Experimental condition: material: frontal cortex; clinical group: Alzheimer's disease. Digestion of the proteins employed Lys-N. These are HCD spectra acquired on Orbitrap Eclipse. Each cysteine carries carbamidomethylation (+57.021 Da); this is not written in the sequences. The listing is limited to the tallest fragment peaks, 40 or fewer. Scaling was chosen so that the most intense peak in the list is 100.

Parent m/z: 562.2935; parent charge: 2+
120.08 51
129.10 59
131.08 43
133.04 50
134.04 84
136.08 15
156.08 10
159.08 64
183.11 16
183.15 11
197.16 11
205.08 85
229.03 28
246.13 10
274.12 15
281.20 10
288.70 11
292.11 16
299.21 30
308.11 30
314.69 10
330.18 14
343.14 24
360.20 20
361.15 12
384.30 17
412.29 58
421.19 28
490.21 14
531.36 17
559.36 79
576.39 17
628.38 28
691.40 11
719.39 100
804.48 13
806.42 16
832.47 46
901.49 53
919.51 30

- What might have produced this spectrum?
  KAVIFCLSAD
Probability correct: 99%

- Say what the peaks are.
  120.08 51 F immonium
129.10 59 unassigned
131.08 43 int. SA-CO
133.04 50 C(cam) immonium
134.04 84 y1+
136.08 15 unassigned
156.08 10 unassigned
159.08 64 int. SA
183.11 16 b2-NH3+
183.15 11 unassigned
197.16 11 unassigned
205.08 85 y2+
229.03 28 unassigned
246.13 10 int. CL-CO
274.12 15 int. CL
281.20 10 b3-H2O+
288.70 11 unassigned
292.11 16 y3+
299.21 30 b3+
308.11 30 int. FC
314.69 10 unassigned
330.18 14 unassigned
343.14 24 int. CLS-H2O
360.20 20 b6++
361.15 12 int. CLS
384.30 17 a4+
412.29 58 b4+
421.19 28 int. IFC
490.21 14 unassigned
531.36 17 a5+
559.36 79 b5+
576.39 17 unassigned
628.38 28 unassigned
691.40 11 a6+
719.39 100 b6+
804.48 13 a7+
806.42 16 unassigned
832.47 46 b7+
901.49 53 b8-H2O+
919.51 30 b8+